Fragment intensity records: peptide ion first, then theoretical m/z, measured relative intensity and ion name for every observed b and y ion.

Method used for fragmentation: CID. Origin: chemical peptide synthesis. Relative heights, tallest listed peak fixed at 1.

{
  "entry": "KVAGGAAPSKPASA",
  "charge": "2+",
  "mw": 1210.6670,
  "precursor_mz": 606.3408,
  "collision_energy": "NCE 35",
  "MZ": [228.17, 248.12, 299.21, 329.18, 345.18, 356.23, 413.25, 434.26, 457.24, 473.27, 484.29, 492.76, 518.30, 542.29, 555.32, 561.82, 652.38, 657.36, 728.39, 739.41, 799.43, 856.45, 867.50, 913.47, 964.56, 984.51, 1035.59, 1083.58],
  "i": [0.05, 0.02, 0.04, 0.02, 0.48, 0.08, 0.04, 0.03, 0.03, 0.11, 0.22, 0.05, 0.18, 0.08, 0.96, 0.05, 0.05, 1.00, 0.37, 0.12, 0.08, 0.14, 0.88, 0.12, 0.05, 0.50, 0.02, 0.21],
  "ann": ["b(2)", "y(3)", "b(3)", "y(7)(2+)", "y(4)", "b(4)", "b(5)", "b(10)(2+)", "y(11)(2+)", "y(5)", "b(6)", "y(12)(2+)", "b(12)(2+)", "y(13)(2+)", "b(7)", "b(13)(2+)", "b(8)", "y(7)", "y(8)", "b(9)", "y(9)", "y(10)", "b(10)", "y(11)", "b(11)", "y(12)", "b(12)", "y(13)"]
}

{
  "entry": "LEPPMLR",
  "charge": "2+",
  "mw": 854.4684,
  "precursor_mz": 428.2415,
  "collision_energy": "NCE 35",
  "MZ": [175.12, 243.13, 258.65, 288.20, 307.18, 340.19, 371.70, 419.24, 437.24, 516.30, 613.35, 681.36, 742.39],
  "i": [0.01, 0.18, 0.01, 0.01, 1.00, 0.01, 0.01, 0.04, 0.01, 0.01, 0.35, 0.01, 0.01],
  "ann": ["y(1)", "b(2)", "y(4)(2+)", "y(2)", "y(5)(2+)", "b(3)", "y(6)(2+)", "y(3)", "b(4)", "y(4)", "y(5)", "b(6)", "y(6)"]
}

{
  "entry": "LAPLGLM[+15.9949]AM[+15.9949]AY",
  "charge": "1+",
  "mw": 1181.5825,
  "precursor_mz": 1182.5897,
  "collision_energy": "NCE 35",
  "MZ": [395.27, 400.15, 452.29, 471.19, 565.37, 618.23, 712.41, 731.31, 783.44, 788.33, 901.42, 930.48, 998.47, 1001.52, 1069.51],
  "i": [0.01, 0.01, 0.01, 0.01, 0.01, 0.05, 0.06, 0.01, 0.07, 0.04, 0.01, 0.14, 1.00, 0.31, 0.01],
  "ann": ["b(4)", "y(3)", "b(5)", "y(4)", "b(6)", "y(5)", "b(7)", "y(6)", "b(8)", "y(7)", "y(8)", "b(9)", "y(9)", "b(10)", "y(10)"]
}

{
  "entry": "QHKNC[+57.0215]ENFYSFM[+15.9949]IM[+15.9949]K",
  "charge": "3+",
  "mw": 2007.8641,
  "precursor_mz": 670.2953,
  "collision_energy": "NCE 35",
  "MZ": [266.12, 294.15, 334.65, 351.17, 394.69, 399.17, 407.23, 456.19, 476.22, 508.26, 529.73, 549.75, 554.27, 606.78, 611.26, 654.77, 701.34, 728.31, 751.31, 788.37, 797.34, 801.83, 872.38, 911.38, 931.89, 940.91, 951.43, 1058.45, 1098.50, 1212.54, 1221.51, 1341.59],
  "i": [0.01, 0.05, 0.01, 0.02, 0.06, 0.01, 0.08, 0.02, 0.28, 0.04, 0.18, 0.09, 0.13, 0.09, 0.14, 0.11, 0.29, 0.03, 0.02, 1.00, 0.02, 0.04, 0.30, 0.01, 0.12, 0.01, 0.73, 0.01, 0.14, 0.05, 0.01, 0.01],
  "ann": ["b(2)", "y(2)", "b(5)(2+)", "y(5)(2+)", "y(6)(2+)", "b(6)(2+)", "y(3)", "b(7)(2+)", "y(7)(2+)", "b(4)", "b(8)(2+)", "y(8)(2+)", "y(4)", "y(9)(2+)", "b(9)(2+)", "b(10)(2+)", "y(5)", "b(11)(2+)", "y(11)(2+)", "y(6)", "b(6)", "b(12)(2+)", "y(13)(2+)", "b(7)", "b(14)(2+)", "y(14)(2+)", "y(7)", "b(8)", "y(8)", "y(9)", "b(9)", "y(10)"]
}

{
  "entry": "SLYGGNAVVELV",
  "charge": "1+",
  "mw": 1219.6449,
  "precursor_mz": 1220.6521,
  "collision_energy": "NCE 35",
  "MZ": [364.19, 421.21, 459.28, 478.23, 558.35, 592.27, 629.39, 663.31, 743.43, 762.38, 800.45, 857.47, 861.45, 990.49, 1020.54, 1103.57],
  "i": [0.01, 0.01, 0.01, 0.01, 0.01, 0.02, 0.02, 0.10, 0.01, 0.20, 0.01, 0.07, 0.29, 0.47, 0.14, 1.00],
  "ann": ["b(3)", "b(4)", "y(4)", "b(5)", "y(5)", "b(6)", "y(6)", "b(7)", "y(7)", "b(8)", "y(8)", "y(9)", "b(9)", "b(10)", "y(10)", "b(11)"]
}

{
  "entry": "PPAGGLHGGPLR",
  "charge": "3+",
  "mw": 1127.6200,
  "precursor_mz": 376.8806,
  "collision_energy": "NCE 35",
  "MZ": [175.12, 193.13, 195.11, 221.64, 250.15, 266.15, 288.20, 315.67, 318.68, 372.69, 380.19, 385.26, 403.74, 421.22, 432.25, 442.28, 467.76, 477.76, 493.28, 499.30, 516.29, 630.34, 636.36, 687.36, 744.38, 749.44, 806.46, 841.43, 863.48, 934.52],
  "i": [0.04, 0.01, 0.02, 0.01, 0.01, 0.01, 0.01, 0.26, 0.18, 0.01, 0.01, 0.04, 0.01, 0.01, 0.15, 0.09, 0.22, 0.05, 0.28, 0.52, 1.00, 0.01, 0.05, 0.01, 0.01, 0.01, 0.01, 0.01, 0.01, 0.01],
  "ann": ["y(1)", "y(3)(2+)", "b(2)", "y(4)(2+)", "y(5)(2+)", "b(3)", "y(2)", "b(7)(2+)", "y(6)(2+)", "b(9)(2+)", "b(5)", "y(3)", "y(8)(2+)", "b(10)(2+)", "y(9)(2+)", "y(4)", "y(10)(2+)", "b(11)(2+)", "b(6)", "y(5)", "y(11)(2+)", "b(7)", "y(6)", "b(8)", "b(9)", "y(7)", "y(8)", "b(10)", "y(9)", "y(10)"]
}

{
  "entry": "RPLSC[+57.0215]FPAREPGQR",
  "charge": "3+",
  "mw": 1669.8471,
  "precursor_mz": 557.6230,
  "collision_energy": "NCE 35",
  "MZ": [175.12, 180.60, 229.13, 254.16, 303.18, 307.66, 360.20, 367.25, 371.70, 381.19, 407.22, 429.72, 454.28, 455.75, 457.25, 465.24, 529.28, 543.29, 586.29, 607.81, 609.30, 614.31, 652.81, 656.33, 684.85, 709.35, 742.40, 748.88, 757.88, 761.38, 813.43, 858.43, 910.49, 929.47, 1057.55, 1085.57],
  "i": [0.10, 0.01, 0.03, 0.02, 0.01, 0.02, 0.03, 0.06, 0.02, 0.03, 0.03, 0.06, 0.06, 0.09, 1.00, 0.03, 0.10, 0.37, 0.17, 0.46, 0.05, 0.18, 0.17, 0.04, 0.17, 0.15, 0.02, 0.65, 0.92, 0.24, 0.02, 0.02, 0.01, 0.06, 0.01, 0.01],
  "ann": ["y(1)", "y(3)(2+)", "y(4)(2+)", "b(2)", "y(2)", "b(5)(2+)", "y(3)", "b(3)", "y(6)(2+)", "b(6)(2+)", "y(7)(2+)", "b(7)(2+)", "b(4)", "y(8)(2+)", "y(4)", "b(8)(2+)", "y(9)(2+)", "b(9)(2+)", "y(5)", "b(10)(2+)", "y(10)(2+)", "b(5)", "y(11)(2+)", "b(11)(2+)", "b(12)(2+)", "y(12)(2+)", "y(6)", "b(13)(2+)", "y(13)(2+)", "b(6)", "y(7)", "b(7)", "y(8)", "b(8)", "y(9)", "b(9)"]
}

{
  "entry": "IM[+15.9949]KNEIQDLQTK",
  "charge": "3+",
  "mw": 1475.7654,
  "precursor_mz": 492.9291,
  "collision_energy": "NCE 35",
  "MZ": [147.11, 195.11, 245.16, 248.16, 252.14, 261.13, 302.67, 316.66, 366.70, 373.20, 376.22, 389.22, 423.24, 437.23, 489.30, 494.74, 503.26, 544.78, 551.28, 604.33, 608.83, 615.31, 632.31, 665.84, 682.35, 732.39, 745.39, 845.47, 873.45, 974.52, 988.48, 1088.56, 1101.56, 1229.62],
  "i": [0.01, 0.01, 0.01, 0.11, 0.01, 0.15, 0.03, 0.04, 0.11, 0.52, 0.07, 0.02, 0.15, 0.14, 0.01, 0.01, 0.03, 0.03, 0.04, 0.75, 0.63, 0.08, 0.21, 0.04, 0.68, 1.00, 0.11, 0.04, 0.01, 0.01, 0.01, 0.03, 0.01, 0.01],
  "ann": ["y(1)", "b(3)(2+)", "y(4)(2+)", "y(2)", "b(4)(2+)", "b(2)", "y(5)(2+)", "b(5)(2+)", "y(6)(2+)", "b(6)(2+)", "y(3)", "b(3)", "y(7)(2+)", "b(7)(2+)", "y(4)", "b(8)(2+)", "b(4)", "y(9)(2+)", "b(9)(2+)", "y(5)", "y(10)(2+)", "b(10)(2+)", "b(5)", "b(11)(2+)", "y(11)(2+)", "y(6)", "b(6)", "y(7)", "b(7)", "y(8)", "b(8)", "y(9)", "b(9)", "b(10)"]
}

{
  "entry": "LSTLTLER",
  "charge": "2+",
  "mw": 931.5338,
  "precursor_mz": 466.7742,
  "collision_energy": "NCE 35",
  "MZ": [175.12, 201.12, 259.65, 302.17, 304.16, 316.19, 366.72, 410.23, 415.26, 417.25, 516.30, 518.29, 629.39, 631.38, 732.43, 758.43, 819.46],
  "i": [0.10, 0.31, 0.01, 0.06, 0.15, 0.01, 0.24, 0.02, 0.18, 0.30, 0.08, 0.76, 0.06, 0.32, 1.00, 0.04, 0.16],
  "ann": ["y(1)", "b(2)", "y(4)(2+)", "b(3)", "y(2)", "y(5)(2+)", "y(6)(2+)", "y(7)(2+)", "b(4)", "y(3)", "b(5)", "y(4)", "b(6)", "y(5)", "y(6)", "b(7)", "y(7)"]
}